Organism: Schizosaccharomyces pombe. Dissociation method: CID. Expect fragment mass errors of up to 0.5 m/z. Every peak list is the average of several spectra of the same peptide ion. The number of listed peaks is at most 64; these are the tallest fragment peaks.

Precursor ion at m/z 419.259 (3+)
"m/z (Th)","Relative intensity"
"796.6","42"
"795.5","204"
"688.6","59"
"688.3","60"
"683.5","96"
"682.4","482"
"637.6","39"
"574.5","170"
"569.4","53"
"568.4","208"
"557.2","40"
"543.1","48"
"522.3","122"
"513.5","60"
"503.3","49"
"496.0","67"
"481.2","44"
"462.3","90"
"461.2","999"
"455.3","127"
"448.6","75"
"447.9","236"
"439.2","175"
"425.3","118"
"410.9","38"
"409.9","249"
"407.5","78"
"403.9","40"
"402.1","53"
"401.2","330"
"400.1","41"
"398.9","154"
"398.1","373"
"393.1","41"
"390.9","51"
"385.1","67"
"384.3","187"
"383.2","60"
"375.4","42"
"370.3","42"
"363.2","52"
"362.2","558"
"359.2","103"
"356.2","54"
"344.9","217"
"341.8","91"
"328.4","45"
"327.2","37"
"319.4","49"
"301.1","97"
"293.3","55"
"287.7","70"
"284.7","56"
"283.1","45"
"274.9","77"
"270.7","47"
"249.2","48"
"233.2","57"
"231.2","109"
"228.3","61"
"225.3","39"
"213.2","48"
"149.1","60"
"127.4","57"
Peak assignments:
362.2: y3
461.2: y4
231.2: y4++
574.5: y5
287.7: y5++
688.3: y6
344.9: y6++
401.2: y7++
522.3: y9++
213.2: b2
455.3: b4
568.4: b5
284.7: b5++
682.4: b6
341.8: b6++
795.5: b7
398.1: b7++
447.9: b8++
363.2: y3 isotope
462.3: y4 isotope
569.4: b5 isotope
683.5: b6 isotope
796.6: b7 isotope
Candidates:
1. VLELINIVTNK [99%]
Share of listed intensity explained: 63% | Backbone bonds with an ion: 6 of 10 | Species: Schizosaccharomyces pombe | Residues the ladder does not order: V1-L2, E3-L4, T9-K11